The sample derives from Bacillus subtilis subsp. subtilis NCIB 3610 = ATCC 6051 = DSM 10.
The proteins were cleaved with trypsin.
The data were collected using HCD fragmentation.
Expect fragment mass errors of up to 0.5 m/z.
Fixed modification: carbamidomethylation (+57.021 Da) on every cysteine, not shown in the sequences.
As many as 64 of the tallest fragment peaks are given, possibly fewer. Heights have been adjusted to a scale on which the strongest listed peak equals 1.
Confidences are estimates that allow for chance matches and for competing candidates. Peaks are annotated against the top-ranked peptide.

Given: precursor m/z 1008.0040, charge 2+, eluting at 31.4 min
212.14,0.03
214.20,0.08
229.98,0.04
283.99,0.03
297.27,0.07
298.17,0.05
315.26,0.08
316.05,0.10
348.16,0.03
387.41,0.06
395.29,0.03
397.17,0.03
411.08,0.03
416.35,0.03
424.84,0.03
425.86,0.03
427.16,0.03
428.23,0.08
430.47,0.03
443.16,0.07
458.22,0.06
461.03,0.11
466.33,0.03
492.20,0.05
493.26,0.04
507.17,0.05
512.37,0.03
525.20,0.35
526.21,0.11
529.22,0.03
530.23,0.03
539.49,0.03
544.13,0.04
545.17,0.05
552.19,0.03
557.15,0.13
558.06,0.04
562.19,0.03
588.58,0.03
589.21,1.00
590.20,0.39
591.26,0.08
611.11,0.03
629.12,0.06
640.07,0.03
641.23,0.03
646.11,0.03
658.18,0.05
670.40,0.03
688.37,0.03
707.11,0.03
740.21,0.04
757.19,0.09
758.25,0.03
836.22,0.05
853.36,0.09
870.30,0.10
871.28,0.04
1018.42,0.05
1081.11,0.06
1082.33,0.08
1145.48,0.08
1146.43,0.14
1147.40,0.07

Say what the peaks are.
395.29 (y(3) +TM(ox)K), 492.20 (y(4) +P), 589.21 (y(5) +P), 688.37 (y(6) +V), 525.20 (y(10)++), 1145.48 (y(11) +P), 214.20 (b(2) +NV), 315.26 (b(3) +T), 443.16 (b(4) +Q), 629.12 (b(6) +GE), 757.19 (b(7) +Q), 870.30 (b(8) +I), 611.11 (b(6)-H2O), 740.21 (b(7)-NH3), 853.36 (b(8)-NH3), 590.20 (y(5) iso1), 758.25 (b(7) iso1), 871.28 (b(8) iso1)

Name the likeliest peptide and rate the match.
  NVTQGEQIPAM(ox)AAVPPTM(ox)K (very high)

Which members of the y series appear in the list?
y3, y4, y5, y6, y10 and y11.

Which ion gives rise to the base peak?
Ion: y(5). m/z: 589.21. Corresponds to the last 5 residues (PPTMK), charge 1+.

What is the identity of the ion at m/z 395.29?
m/z 395.29 is identified as y(3), representing the last 3 residues (TMK), charge 1+.